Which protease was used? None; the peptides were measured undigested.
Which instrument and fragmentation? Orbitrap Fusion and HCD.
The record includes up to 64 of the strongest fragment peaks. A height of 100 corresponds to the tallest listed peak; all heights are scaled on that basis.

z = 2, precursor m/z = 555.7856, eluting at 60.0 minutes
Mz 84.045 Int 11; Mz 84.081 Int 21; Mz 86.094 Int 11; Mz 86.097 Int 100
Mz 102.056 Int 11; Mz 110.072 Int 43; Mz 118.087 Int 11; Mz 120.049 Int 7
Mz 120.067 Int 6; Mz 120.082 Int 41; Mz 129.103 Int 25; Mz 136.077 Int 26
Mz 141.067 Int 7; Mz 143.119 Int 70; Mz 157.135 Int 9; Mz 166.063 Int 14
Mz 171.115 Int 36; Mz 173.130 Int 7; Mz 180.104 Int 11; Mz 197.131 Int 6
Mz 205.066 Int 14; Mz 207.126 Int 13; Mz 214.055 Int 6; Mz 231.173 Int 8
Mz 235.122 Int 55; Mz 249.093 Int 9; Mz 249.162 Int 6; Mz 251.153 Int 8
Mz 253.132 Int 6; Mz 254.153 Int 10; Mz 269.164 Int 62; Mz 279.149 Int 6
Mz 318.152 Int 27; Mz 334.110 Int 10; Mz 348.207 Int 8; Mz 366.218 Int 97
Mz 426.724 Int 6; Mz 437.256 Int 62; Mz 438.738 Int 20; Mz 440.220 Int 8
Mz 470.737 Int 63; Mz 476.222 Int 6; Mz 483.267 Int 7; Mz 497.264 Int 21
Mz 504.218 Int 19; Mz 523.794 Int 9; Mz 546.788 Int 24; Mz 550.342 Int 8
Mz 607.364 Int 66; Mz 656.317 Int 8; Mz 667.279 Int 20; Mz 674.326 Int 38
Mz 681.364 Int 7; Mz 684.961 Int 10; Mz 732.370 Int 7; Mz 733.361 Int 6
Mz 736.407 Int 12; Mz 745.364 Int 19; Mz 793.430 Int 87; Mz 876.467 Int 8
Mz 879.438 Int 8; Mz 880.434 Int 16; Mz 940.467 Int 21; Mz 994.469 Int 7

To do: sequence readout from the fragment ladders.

The neutral mass of the precursor (m/z 555.7856, 2+) is 1109.557 Da.

The y ladder begins at 19.018 (water plus a proton) and is read from the C-terminus:
y2 269.164: +250.146 = tentatively H + L/I, order unknown
y3 366.218: +97.054 = P
y4 437.256: +71.038 = A
y5 550.342: +113.086 = L/I
y6 607.364: +57.022 = G
y7 736.407: +129.043 = E
y8 793.430: +57.023 = G
y9 940.467: +147.037 = M(+15.99)
MH+ - last y ion: 170.10 = tentatively A + V, or G + L/I, order unknown

b ions read from the N-terminal end; the starting point is a proton (1.007):
b2 171.115: +170.108 = tentatively A + V, or G + L/I, order unknown
b3 318.152: +147.037 = M(+15.99)
b ion 504.218: +186.066 = tentatively W, or A + D, or E + G, order unknown
b ion 674.326: +170.108 = tentatively A + V, or G + L/I, order unknown
b ion 745.364: +71.038 = A
From the final b ion to the full peptide (MH+, water subtracted): 347.19 = a gap, left open

Putting the steps together: [170.108]M(+15.99)GEGLAP[250.146]. This is not a full sequence. Any L could be I.

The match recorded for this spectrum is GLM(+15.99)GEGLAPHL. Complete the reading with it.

170.108: GL, 170.106 by calculation
250.146: HL, 250.143 by calculation
Calculated mass 1109.554 Da; observed 1109.557 Da.

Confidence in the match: near certain, 99%
Peaks accounted for:
ion	m/z
immonium L/I	86.097
y3	366.218
y8	793.430
a2	143.119
y6	607.364
y9++	470.737
y2	269.164
y4	437.256
PH internal	235.122
immonium H	110.072
b7	674.326
b2	171.115
b3	318.152
prec-H2O++	546.788
y9	940.467
y9-CH4SO++	438.738
b5	504.218
b8	745.364
M(+15.99)G internal	205.066
PH-CO internal	207.126
y7	736.407
immonium E-H2O	84.045
immonium E	102.056
M(+15.99)GE internal	334.110
b3-CH4SO	254.153
prec-CH4SO++	523.794
b5-CH4SO	440.220
y2-H2O	251.153
y3-H2O	348.207
b7-H2O	656.317
y9-CH4SO	876.467
y5	550.342
b8-CH4SO	681.364
a5	476.222